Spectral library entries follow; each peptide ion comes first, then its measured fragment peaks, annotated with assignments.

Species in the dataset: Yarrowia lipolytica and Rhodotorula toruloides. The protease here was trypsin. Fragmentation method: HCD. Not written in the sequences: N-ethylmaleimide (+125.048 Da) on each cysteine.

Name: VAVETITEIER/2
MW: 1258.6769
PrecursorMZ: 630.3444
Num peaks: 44
110.070 11
120.080 11
129.101 15
135.500 5
136.075 23
143.117 30 a2
147.112 11
153.895 6
171.099 6
171.112 61 b2
175.118 23 y1
178.313 30
187.143 8
201.122 16 int. VE-CO
225.159 15
229.116 24 int. VE
244.164 9
256.163 11
270.179 9 b3
300.155 10 int. AVE
336.655 8
364.951 7
399.225 9 b4
480.769 12
481.266 27
482.259 8 b5-H2O
500.270 11 b5
536.289 18 y9-H2O^2
545.288 9 y9^2
546.284 16 y4
563.922 9
600.839 20
621.339 10 prec-H2O^2
647.334 63 y5
759.337 12
760.420 47 y6
805.382 13
858.410 14
861.466 100 y7
904.450 13
972.491 14 y8-H2O
990.509 89 y8
1089.576 66 y9
1160.608 22 y10
ID confidence: 0.99

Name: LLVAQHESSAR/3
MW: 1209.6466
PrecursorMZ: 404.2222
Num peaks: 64
110.070 17 immonium H
120.080 3
136.075 3
143.117 11 int. VA-CO
157.108 3 y1-H2O
171.112 5 int. VA
175.118 12 y1
178.315 7
183.075 3
185.164 16 int. LV-CO
199.179 69 a2
200.102 5 int. AQ
213.159 8 int. LV
220.118 3
221.102 6
227.174 25 b2
230.925 6
249.097 8 int. HE-H2O
267.109 5 int. HE
277.920 4
287.149 6
297.793 3
299.170 5 int. VAQ
304.176 13
307.895 3
307.930 4
321.202 6
323.907 16
325.903 50
325.942 6
326.007 4
333.189 5 y3
333.817 4
337.159 5 int. AQH
341.916 3
343.663 58 y6^2
343.800 6
343.867 3
343.914 11
361.811 8
375.869 3
390.175 6
398.688 36 y7-H2O^2
399.180 33 y7-NH3^2
407.694 7 y7^2
408.234 6
420.219 33 y4
425.693 21
436.227 4 int. VAQH
443.211 70 y8^2
448.206 3
466.206 3 int. AQHE
484.231 6 y9-NH3^2
492.746 100 y9^2
531.252 4 y5-H2O
544.318 3
549.268 68
565.272 4
668.304 3 y6-H2O
686.321 75 y6
796.372 3 y7-H2O
797.350 7 y7-NH3
814.378 20 y7
885.416 28 y8
ID confidence: 0.99